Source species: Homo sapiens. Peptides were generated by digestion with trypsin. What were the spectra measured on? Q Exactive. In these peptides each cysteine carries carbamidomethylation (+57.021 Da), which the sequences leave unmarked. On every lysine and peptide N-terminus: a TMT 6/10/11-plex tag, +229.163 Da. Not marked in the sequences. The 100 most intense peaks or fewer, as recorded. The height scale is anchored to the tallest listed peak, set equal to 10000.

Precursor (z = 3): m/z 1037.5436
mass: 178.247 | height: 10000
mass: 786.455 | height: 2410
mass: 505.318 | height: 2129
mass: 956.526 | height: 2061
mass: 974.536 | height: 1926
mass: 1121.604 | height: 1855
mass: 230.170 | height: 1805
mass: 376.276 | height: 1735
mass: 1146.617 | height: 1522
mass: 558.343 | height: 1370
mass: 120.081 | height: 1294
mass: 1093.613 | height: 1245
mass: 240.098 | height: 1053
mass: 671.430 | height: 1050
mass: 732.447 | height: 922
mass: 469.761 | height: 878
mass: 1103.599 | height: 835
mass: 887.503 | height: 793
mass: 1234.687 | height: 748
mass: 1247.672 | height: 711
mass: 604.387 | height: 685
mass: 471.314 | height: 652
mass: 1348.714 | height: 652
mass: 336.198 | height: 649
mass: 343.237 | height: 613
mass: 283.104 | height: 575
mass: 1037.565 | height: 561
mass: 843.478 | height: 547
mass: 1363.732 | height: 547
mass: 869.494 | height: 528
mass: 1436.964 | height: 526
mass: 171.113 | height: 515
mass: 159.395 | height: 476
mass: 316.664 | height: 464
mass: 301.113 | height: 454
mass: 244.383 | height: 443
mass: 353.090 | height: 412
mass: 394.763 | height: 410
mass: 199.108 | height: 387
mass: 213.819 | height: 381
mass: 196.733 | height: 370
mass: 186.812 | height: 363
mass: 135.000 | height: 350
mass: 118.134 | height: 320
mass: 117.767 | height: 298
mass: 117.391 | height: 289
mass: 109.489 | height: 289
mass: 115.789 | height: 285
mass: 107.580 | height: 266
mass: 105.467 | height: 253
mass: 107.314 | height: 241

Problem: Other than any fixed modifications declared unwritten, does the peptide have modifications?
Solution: None to report.

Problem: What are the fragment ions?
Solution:
376.276 → y1
505.318 → y2
604.387 → y3
732.447 → y4
1146.617 → y8
1247.672 → y9
1348.714 → y10
471.314 → b2
558.343 → b3
671.430 → b4
786.455 → b5
887.503 → b6
974.536 → b7
1121.604 → b8
1234.687 → b9
1363.732 → b10
843.478 → y5-H2O
869.494 → b6-H2O
956.526 → b7-H2O
1103.599 → b8-H2O
1093.613 → a8
171.113 → internal TP-CO
199.108 → internal TP
301.113 → internal QGD
120.081 → imm F
230.170 → cleaved tag

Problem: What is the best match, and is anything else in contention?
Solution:
1) LQSLDTSFLEQGDVTTPTSEQVEK - confident, 99%

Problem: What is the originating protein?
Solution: Mevalonate kinase (MVK, Q03426), residues 67 to 90.

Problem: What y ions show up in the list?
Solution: y1, y2, y3, y4, y8, y9 and y10.

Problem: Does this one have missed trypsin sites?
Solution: No.